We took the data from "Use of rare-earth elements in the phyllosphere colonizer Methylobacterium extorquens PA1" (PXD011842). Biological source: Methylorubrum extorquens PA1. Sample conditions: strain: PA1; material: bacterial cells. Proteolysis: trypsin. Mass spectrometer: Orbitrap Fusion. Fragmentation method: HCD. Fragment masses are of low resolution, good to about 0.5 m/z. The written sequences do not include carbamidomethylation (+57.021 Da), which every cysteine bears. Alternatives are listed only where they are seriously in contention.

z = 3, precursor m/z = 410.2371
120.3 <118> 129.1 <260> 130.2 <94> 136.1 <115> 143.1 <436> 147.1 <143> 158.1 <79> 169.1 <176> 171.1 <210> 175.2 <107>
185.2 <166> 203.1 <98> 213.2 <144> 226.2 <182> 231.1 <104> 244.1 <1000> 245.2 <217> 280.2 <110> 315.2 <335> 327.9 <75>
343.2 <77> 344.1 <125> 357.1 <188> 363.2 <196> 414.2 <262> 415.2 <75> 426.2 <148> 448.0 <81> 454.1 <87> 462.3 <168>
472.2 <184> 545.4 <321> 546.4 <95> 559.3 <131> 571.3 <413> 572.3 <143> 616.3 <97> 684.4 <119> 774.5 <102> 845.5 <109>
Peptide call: KDLDVLMVAPK
Confidence: very high
Other possibilities: none in contention
Theoretical neutral mass: 1227.6897 Da
Bonds covered: 7 of 10
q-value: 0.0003
Organism: Methylorubrum extorquens
Measured neutral mass: 1227.689 Da
Matched peaks:
y(1) +K 147.1
y(3) +AP 315.2
y(3)^2+ 158.1
y(4) +V 414.2
y(5) +M 545.4
b(3) +KDL 357.1
b(4) +D 472.2
b(5) +V 571.3
b(6) +L 684.4
y(1)-H2O 129.1
b(4)-H2O 454.1
y(2)-H2O or b(2)-H2O 226.2
y(2) or b(2) 244.1
y(4) isotope 415.2
y(5) isotope 546.4
b(5) isotope 572.3